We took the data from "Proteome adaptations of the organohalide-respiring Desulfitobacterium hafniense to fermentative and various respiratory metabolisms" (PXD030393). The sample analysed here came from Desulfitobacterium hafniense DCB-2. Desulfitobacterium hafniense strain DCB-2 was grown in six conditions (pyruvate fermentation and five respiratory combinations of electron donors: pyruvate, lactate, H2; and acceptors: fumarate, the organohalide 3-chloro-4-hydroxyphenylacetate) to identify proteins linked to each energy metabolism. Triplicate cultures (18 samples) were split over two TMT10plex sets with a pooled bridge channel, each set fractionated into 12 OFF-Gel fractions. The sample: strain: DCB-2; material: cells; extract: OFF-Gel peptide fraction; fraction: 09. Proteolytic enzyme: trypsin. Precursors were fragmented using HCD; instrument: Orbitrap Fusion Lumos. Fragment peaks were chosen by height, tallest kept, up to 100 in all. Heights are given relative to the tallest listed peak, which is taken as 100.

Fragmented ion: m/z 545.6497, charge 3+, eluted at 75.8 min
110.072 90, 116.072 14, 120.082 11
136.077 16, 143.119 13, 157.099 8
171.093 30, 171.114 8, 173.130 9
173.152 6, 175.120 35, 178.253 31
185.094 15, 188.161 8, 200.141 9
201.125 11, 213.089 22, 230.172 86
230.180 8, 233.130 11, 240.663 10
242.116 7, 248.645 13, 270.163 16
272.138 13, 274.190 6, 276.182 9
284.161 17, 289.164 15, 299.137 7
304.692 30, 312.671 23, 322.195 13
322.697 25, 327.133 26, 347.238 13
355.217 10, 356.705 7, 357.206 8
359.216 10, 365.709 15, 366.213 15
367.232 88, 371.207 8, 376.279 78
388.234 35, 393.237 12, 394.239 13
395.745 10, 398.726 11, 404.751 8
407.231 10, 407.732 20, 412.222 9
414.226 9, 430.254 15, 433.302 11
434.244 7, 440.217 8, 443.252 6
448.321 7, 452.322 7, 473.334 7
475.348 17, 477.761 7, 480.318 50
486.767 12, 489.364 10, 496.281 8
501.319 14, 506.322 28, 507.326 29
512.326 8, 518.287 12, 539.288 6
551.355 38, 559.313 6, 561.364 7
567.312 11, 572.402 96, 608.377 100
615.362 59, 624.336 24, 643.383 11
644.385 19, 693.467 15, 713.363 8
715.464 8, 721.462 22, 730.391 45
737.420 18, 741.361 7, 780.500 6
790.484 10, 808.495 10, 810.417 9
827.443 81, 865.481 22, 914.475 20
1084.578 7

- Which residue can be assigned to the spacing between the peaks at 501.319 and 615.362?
  Gap of 114.043 observed, consistent with residue mass 114.043 for asparagine (N).

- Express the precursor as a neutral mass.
  The expression (m/z − 1.00728) × 3 evaluates to 1633.927 Da.

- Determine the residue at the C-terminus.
  Arginine [R].

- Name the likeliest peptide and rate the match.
  - [+229.1629]-HLAGLSPDNIVNR (99%)

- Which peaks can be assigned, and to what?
  608.377 -> b4 | 110.072 -> Imm-H | 367.232 -> b1 | 230.172 -> whole tag | 827.443 -> y7 | 615.362 -> y5 | 480.318 -> b2 | 730.391 -> y6 | 551.355 -> b3 | 175.120 -> y1 | 388.234 -> y3 | 304.692 -> b4^2+ | 327.133 -> internal-PDN | 213.089 -> internal-PD | 721.462 -> b5 | 914.475 -> y8 | 289.164 -> y2 | 185.094 -> internal-SP | 693.467 -> a5 | 501.319 -> y4 | 143.119 -> internal-GL-28 | 272.138 -> y2-17 | 201.125 -> internal-LS | 240.663 -> b2^2+ | 808.495 -> b6 | 395.745 -> b6-18^2+ | 790.484 -> b6-18 | 414.226 -> y7^2+ | 810.417 -> y7-17 | 173.130 -> internal-LS-28 | 276.182 -> b3^2+ | 157.099 -> internal-SP-28 | 404.751 -> b6^2+ | 371.207 -> y3-17 | 440.217 -> internal-PDNI | 171.114 -> internal-GL | 713.363 -> y6-17 | 452.322 -> a2 | 1084.578 -> y10 | 539.288 -> internal-PDNIV | 780.500 -> a6

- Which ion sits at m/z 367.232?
  You are looking at b1 at m/z 367.232, which corresponds to the first residue (H), charge 1+.

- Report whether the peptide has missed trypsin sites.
  No.

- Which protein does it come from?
  Phage-related replication protein (Dhaf_0939, B8FYB5), residues 183 to 195.